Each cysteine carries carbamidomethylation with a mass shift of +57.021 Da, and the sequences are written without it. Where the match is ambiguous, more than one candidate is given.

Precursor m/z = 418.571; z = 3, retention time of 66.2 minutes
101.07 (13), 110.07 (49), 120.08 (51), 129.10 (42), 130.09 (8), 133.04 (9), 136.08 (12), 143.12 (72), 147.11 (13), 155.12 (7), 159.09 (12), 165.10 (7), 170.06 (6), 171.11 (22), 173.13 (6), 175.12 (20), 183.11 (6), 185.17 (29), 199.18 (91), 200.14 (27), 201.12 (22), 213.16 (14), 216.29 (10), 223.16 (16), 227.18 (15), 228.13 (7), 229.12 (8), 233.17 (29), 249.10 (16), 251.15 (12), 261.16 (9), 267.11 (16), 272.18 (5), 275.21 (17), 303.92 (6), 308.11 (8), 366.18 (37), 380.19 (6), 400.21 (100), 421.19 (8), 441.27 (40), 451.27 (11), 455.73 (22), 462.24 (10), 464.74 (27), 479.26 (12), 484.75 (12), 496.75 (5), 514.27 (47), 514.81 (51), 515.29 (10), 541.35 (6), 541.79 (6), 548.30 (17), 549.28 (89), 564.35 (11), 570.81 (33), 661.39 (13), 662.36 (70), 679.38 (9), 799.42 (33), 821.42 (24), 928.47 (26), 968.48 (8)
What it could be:
1. IIVEHISTWR (99%)
PTMs: none
Monoisotopic mass: 1252.6928 Da
Intensity explained: 58%
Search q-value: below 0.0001
Protein match: COMM domain-containing protein 9 (Commd9, Q8K2Q0)
Residues: 101-110
Order not shown by the fragments: T8-W9
What each peak is: y1 (175.12), y3 (462.24), y4 (549.28), y5 (662.36), y6 (799.42), y6^2 (400.21), y7 (928.47), y7^2 (464.74), y8^2 (514.27), y9^2 (570.81), b2 (227.18), y7-18^2 (455.73), a2 (199.18), int IS-28 (173.13), int IS-18 (183.11), int IV-28 (185.17), int IS (201.12), int IV (213.16), int HI-28 (223.16), int VE (229.12), int EH-18 (249.10), int HI (251.15), int EH (267.11), int VEH (366.18), int EHI (380.19), int IVEH (479.26), H immonium (110.07), W immonium (159.09)
Likely co-fragmented peptide: AVIFCLSADKK [z=3] - y1 (147.11), b2 (171.11), y2 (275.21), y5 (548.30), y6 (661.39), y7 (821.42), y8 (968.48)

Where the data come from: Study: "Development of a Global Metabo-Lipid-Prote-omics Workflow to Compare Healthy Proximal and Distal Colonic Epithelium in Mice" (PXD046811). The sample was obtained from Mus musculus. Conditions of this sample: genotype: wild type; health: healthy. Proteolytic enzyme: trypsin. Instrument = Q Exactive HF-X; fragmentation = HCD.